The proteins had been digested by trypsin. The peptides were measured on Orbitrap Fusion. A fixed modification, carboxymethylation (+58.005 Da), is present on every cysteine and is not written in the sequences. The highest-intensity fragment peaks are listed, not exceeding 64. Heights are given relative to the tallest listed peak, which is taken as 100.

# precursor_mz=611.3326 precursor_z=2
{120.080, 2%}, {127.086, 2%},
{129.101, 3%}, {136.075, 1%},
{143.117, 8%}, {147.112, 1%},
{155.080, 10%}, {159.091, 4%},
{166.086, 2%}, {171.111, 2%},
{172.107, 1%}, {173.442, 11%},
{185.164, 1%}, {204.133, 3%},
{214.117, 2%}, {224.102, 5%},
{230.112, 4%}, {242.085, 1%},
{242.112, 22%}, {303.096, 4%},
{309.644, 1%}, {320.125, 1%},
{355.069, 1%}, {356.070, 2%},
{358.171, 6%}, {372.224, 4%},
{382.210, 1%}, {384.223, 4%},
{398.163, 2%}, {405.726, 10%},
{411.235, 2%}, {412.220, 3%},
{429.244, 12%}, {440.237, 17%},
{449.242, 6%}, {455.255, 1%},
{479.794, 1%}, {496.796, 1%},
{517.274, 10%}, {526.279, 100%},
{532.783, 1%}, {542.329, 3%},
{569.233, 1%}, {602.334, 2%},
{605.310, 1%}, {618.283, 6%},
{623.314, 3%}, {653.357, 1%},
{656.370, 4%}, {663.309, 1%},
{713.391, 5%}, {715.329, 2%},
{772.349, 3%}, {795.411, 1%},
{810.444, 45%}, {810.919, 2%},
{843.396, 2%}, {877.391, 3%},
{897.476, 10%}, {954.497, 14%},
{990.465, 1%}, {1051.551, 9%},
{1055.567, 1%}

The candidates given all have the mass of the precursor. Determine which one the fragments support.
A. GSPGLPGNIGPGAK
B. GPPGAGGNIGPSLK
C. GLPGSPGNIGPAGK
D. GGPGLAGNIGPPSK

C, i.e. GLPGSPGNIGPAGK.

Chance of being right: 0.99
Identified fragments:
127.086  int. PG-CO
129.101  y1-H2O
143.117  a2
147.112  y1
155.080  int. PG
171.111  b2
204.133  y2
224.102  int. PGS-H2O
242.112  int. PGS
372.224  y4
382.210  int. PGNI
384.223  a5
405.726  y9++
412.220  b5
429.244  y5
440.237  y10-H2O++
449.242  y10++
517.274  y12-H2O++
526.279  y12++
542.329  y6
656.370  y7
663.309  b8-NH3
713.391  y8
810.444  y9
897.476  y10
954.497  y11
1051.551  y12